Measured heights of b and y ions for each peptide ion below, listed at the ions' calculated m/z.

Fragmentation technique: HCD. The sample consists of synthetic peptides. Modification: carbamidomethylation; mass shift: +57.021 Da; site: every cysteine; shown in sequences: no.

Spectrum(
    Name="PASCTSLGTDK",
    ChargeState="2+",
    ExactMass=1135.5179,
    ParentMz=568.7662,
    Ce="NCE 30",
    peaks=[(147.113, 230, "y1"), (169.097, 543, "b2"), (256.129, 134, "b3"), (262.140, 96, "y2"), (420.209, 135, "y4"), (620.325, 104, "y6"), (721.373, 272, "y7"), (881.403, 167, "y8"), (968.435, 999, "y9"), (1039.472, 477, "y10")]
)

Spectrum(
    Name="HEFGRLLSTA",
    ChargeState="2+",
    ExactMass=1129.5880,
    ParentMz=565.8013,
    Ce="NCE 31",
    peaks=[(267.109, 486, "b2"), (470.754, 146, "b8^2"), (717.425, 160, "y7"), (864.494, 999, "y8"), (993.536, 737, "y9")]
)

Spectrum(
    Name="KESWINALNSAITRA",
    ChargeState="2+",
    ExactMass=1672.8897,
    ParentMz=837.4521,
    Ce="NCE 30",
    peaks=[(246.156, 43, "y2"), (258.145, 187, "b2"), (345.177, 134, "b3"), (347.204, 148, "y3"), (460.288, 104, "y4"), (531.256, 142, "b4"), (531.325, 68, "y5"), (618.357, 150, "y6"), (644.340, 263, "b5"), (665.367, 14, "y12^2"), (714.878, 9, "b13^2"), (732.400, 370, "y7"), (758.383, 90, "b6"), (792.928, 126, "b14^2"), (829.420, 303, "b7"), (845.484, 420, "y8"), (916.521, 399, "y9"), (942.504, 76, "b8"), (1030.564, 999, "y10"), (1056.547, 37, "b9"), (1143.648, 455, "y11"), (1214.616, 26, "b11"), (1327.700, 21, "b12"), (1329.727, 110, "y12"), (1416.759, 156, "y13"), (1545.802, 10, "y14")]
)

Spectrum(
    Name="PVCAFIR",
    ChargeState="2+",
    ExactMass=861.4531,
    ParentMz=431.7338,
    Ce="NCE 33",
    peaks=[(175.119, 136, "y1"), (197.128, 175, "b2"), (288.203, 31, "y2"), (333.673, 15, "y5^2"), (357.159, 50, "b3"), (383.207, 8, "y6^2"), (428.196, 15, "b4"), (435.271, 69, "y3"), (506.309, 194, "y4"), (666.339, 999, "y5"), (765.408, 430, "y6")]
)

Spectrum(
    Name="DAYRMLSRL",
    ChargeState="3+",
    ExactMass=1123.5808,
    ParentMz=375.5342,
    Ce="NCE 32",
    peaks=[(132.102, 320, "y1"), (288.203, 117, "y2"), (375.235, 999, "y3"), (388.234, 150, "y6^2"), (469.766, 616, "y7^2"), (488.319, 319, "y4"), (505.284, 151, "y8^2"), (619.360, 206, "y5")]
)